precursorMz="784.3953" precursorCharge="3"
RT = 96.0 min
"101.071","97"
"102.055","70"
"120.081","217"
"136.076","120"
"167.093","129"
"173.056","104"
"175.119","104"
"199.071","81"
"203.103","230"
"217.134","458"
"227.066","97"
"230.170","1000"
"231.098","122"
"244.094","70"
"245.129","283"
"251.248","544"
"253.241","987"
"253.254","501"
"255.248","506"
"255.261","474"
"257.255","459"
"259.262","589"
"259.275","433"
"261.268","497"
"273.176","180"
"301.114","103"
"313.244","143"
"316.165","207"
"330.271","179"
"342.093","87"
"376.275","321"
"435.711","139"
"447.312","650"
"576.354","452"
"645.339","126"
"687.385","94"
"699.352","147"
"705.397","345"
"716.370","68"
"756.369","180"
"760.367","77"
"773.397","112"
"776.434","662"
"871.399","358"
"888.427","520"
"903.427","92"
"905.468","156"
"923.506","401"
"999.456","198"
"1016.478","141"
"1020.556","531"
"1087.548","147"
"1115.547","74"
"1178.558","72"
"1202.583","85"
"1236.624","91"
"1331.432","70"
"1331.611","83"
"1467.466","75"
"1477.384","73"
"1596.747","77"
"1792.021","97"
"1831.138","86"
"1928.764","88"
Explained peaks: a_1 (101.071); E immonium (102.055); F immonium (120.081); b_2-NH3 (227.066); intact tag (230.170); b_2 (244.094); internal GDQ (301.114); internal PFA (316.165); b_3-NH3 (342.093); y_1 (376.275); b_6-H2O(2+) (435.711); y_2 (447.312); y_3 (576.354); internal DDK[+229.1629]G (645.339); y_4-H2O (687.385); b_4-NH3 (699.352); y_4 (705.397); b_4 (716.370); b_5-NH3 (756.369); b_5 (773.397); y_5 (776.434); b_6-NH3 (871.399); b_6 (888.427); y_6 (923.506); b_7-NH3 (999.456); b_7 (1016.478); y_7 (1020.556); b_8 (1115.547); b_9 (1202.583); y_9 (1236.624); b_10 (1331.611)
Peptide call: QDDK[+229.1629]GDQVSEPFAEEAK[+229.1629]
How sure: confident, 99%
Alternative assignments: -
Mods: a TMT 6/10/11-plex tag on K4 and a TMT 6/10/11-plex tag on K17 | Calculated monoisotopic mass: 2350.1694 Da | Mass error: -2.3 ppm | Backbone bonds with an ion: 14 of 16 | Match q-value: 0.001 | Organism: Mytilus galloprovincialis | Order taken from the database: Q1-D2, D3-K4

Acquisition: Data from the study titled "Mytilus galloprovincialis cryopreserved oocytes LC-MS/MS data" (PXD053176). Organism: Mytilus galloprovincialis. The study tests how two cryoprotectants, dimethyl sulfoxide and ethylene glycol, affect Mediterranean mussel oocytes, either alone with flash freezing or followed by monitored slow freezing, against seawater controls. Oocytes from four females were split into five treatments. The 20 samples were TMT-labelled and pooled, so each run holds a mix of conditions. Recorded for this sample: material: oocytes; multiplexed conditions: seawater control, DMSO 1.5 M, ethylene glycol 1.5 M, each cryoprotectant with flash freezing or monitored slow freezing; fraction: 1. Digest: trypsin. The instrument in this experiment was LTQ Orbitrap Elite.